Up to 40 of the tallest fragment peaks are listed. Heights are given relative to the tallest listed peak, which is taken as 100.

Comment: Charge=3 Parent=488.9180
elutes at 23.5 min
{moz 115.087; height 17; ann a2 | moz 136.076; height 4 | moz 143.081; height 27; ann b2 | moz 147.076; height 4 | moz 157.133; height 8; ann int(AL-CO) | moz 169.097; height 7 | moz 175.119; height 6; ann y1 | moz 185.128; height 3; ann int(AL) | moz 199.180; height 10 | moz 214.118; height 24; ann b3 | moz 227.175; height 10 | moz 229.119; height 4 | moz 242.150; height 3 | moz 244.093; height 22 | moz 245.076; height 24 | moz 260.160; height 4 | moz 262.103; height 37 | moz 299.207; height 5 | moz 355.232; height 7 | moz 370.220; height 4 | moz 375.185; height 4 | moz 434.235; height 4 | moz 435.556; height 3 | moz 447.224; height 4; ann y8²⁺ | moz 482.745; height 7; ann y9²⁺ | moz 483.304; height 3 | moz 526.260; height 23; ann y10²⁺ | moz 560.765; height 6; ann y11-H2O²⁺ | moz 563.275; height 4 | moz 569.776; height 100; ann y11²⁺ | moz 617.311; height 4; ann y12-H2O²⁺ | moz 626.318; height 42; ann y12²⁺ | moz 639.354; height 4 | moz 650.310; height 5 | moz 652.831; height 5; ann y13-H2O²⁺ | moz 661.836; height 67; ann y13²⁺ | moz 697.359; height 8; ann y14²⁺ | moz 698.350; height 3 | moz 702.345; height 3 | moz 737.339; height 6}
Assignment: AAALSSASSETGTRR
Estimated probability: 0.99
Next best: none found
Molecular formula: C57H101N21O24
Theoretical neutral mass: 1463.7328 Da
Error: -0.5 ppm
Share of listed intensity explained: 66%
Backbone bonds with an ion: 8 of 14
Source protein: Scaffold attachment factor B1 (SAFB, Q15424)
Protein positions: 16-30

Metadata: The sample material stems from Homo sapiens. Fragmentation was carried out by HCD.